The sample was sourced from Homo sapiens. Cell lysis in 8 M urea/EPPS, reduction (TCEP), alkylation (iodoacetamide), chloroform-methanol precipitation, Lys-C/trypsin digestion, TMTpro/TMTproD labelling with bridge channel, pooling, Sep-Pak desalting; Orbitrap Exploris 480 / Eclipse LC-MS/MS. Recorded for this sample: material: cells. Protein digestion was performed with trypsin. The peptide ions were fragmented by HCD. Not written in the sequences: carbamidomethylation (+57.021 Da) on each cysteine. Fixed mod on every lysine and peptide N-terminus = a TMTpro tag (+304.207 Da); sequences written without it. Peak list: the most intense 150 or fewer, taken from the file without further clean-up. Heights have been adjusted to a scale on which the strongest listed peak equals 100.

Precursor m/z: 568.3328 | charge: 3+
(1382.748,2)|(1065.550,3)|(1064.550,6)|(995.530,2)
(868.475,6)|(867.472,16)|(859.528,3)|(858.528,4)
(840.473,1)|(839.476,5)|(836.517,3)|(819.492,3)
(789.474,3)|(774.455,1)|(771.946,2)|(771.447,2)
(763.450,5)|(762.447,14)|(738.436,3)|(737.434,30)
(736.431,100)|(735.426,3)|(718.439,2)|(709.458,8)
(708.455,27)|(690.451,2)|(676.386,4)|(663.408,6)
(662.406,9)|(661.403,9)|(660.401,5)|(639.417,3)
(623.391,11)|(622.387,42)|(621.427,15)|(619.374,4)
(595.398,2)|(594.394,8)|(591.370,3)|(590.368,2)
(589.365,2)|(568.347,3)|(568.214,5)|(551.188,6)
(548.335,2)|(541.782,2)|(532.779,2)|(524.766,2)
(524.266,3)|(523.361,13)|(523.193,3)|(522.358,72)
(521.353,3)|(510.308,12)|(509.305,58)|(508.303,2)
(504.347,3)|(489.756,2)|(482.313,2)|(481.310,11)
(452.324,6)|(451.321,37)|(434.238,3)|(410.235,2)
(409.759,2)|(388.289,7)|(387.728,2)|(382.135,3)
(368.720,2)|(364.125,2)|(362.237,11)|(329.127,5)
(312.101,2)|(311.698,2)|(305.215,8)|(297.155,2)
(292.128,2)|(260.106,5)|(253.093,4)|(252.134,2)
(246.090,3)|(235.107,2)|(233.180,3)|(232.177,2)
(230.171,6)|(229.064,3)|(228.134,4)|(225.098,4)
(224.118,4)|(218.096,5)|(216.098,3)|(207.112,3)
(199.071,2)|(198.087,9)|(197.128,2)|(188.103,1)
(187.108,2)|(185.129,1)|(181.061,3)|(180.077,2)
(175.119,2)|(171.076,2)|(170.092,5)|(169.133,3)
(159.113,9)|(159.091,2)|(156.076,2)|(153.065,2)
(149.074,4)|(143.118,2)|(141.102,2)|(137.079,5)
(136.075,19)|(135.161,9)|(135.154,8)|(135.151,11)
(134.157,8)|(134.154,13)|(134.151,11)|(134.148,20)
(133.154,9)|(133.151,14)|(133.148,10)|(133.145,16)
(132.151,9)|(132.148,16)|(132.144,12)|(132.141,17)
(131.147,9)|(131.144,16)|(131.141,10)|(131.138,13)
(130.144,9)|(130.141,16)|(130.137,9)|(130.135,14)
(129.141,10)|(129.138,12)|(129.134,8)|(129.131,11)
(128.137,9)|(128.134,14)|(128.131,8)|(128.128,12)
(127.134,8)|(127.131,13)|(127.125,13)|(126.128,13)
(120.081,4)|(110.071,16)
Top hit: GFINMQSVAK (prob. 99%)
Monoisotopic mass: 1701.9733 Da
Precursor mass error: +1.9 ppm
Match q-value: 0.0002
Organism: Homo sapiens
Precursor neutral mass: 1701.977 Da
Order not fixed by the main ion series: none
Ion assignments: Imm-F (120.08) | reporter (126.13) | reporter (127.13) | reporter (127.13) | reporter (127.13) | reporter (128.13) | reporter (128.13) | reporter (128.13) | reporter (128.14) | reporter (129.13) | reporter (129.13) | reporter (129.14) | reporter (129.14) | reporter (130.14) | reporter (130.14) | reporter (130.14) | reporter (130.14) | reporter (131.14) | reporter (131.14) | reporter (131.14) | reporter (131.15) | reporter (132.14) | reporter (132.14) | reporter (132.15) | reporter (132.15) | reporter (133.15) | reporter (133.15) | reporter (133.15) | reporter (133.15) | reporter (134.15) | reporter (134.15) | reporter (134.15) | reporter (134.16) | reporter (135.15) | reporter (135.15) | reporter (135.16) | int(SV-28) (159.11) | int(SV) (187.11) | int(QS-28) (188.10) | int(QS-18) (198.09) | int(QS) (216.10) | int(NM-28) (218.10) | int(IN) (228.13) | int(NM) (246.09) | int(MQ) (260.11) | whole tag (305.22) | b1 (362.24) | y5-18^2 (409.76) | y1 (451.32) | y1 13C (452.32) | a2 (481.31) | a2 13C (482.31) | y2-18 (504.35) | b2 (509.31) | b2 13C (510.31) | y2 (522.36) | y2 13C (523.36) | a3 (594.39) | a3 13C (595.40) | y3 (621.43) | b3 (622.39) | b3 13C (623.39) | y4-18 (690.45) | y4 (708.46) | y4 13C (709.46) | b4 (736.43) | b4 13C (737.43) | b4 13C2 (738.44) | y5-17 (819.49) | y5 (836.52) | a5 (839.48) | a5 13C (840.47) | b5 (867.47) | b5 13C (868.48) | b6 (995.53) | b7-18 (1064.55) | b7-18 13C (1065.55)